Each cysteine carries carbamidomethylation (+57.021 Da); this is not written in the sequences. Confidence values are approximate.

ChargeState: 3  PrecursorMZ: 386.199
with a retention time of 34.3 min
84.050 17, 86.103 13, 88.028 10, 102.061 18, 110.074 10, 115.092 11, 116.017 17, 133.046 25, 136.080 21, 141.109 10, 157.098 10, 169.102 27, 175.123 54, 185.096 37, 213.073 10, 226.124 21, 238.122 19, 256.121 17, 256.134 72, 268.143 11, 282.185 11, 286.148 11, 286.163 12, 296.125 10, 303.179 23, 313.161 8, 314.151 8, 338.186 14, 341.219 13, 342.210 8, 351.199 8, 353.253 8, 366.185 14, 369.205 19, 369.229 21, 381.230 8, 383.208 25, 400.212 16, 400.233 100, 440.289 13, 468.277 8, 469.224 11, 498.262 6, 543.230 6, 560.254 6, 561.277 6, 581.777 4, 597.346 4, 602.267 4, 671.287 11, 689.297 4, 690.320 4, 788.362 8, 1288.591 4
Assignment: SPALVECPQR
Match probability: 0.99
Competing matches: n/a
Modifications: only the fixed ones | Calculated monoisotopic mass: 1155.5706 Da | Backbone bonds with an ion: 5 of 9 | Species: Helicobacter pylori
Peak identities:
303.18: y2
400.23: y3
560.25: y4
689.30: y5
788.36: y6
369.21: b4
468.28: b5
286.15: y2-NH3
383.21: y3-NH3
543.23: y4-NH3
671.29: y5-H2O
238.12: b3-H2O
351.20: b4-H2O
157.10: a2

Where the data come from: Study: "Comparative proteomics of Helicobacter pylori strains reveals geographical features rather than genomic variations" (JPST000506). Sample details: organism: Helicobacter pylori. Protein digestion was performed with trypsin.